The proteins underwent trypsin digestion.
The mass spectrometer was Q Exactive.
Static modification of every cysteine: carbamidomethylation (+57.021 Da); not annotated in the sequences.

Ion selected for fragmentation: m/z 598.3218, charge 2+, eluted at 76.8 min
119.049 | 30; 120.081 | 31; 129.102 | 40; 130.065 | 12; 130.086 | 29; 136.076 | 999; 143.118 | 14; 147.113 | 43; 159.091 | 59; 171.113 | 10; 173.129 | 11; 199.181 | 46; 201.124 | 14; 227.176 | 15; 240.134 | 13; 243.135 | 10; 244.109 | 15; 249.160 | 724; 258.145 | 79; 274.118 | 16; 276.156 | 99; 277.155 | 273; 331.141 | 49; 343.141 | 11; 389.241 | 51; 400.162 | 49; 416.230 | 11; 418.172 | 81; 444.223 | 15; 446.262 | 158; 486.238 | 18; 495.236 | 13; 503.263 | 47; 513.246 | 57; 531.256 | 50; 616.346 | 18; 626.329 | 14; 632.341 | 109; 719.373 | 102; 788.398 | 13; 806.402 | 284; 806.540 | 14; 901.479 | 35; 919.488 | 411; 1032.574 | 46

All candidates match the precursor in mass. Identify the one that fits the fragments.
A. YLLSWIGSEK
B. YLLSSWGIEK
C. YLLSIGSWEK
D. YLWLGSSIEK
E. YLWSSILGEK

B fits best.

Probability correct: 99%
Ion assignments: 136.076 [imm Y], 249.160 [a2], 919.488 [y8], 806.402 [y7], 277.155 [b2], 446.262 [y4], 632.341 [y5], 719.373 [y6], 276.156 [y2], 418.172 [int. SSWG], 258.145 [y2-18], 159.091 [imm W], 389.241 [y3], 331.141 [int. SWG], 1032.574 [y9], 199.181 [int. LL-28], 147.113 [y1], 129.102 [y1-18], 901.479 [y8-18], 130.086 [y1-17], 486.238 [int. WGIE], 274.118 [int. SW], 244.109 [int. WG], 227.176 [int. LL], 444.223 [int. SWGI], 143.118 [int. GI-28], 201.124 [int. LS], 788.398 [y7-18], 173.129 [int. LS-28], 171.113 [int. GI], 243.135 [int. IE]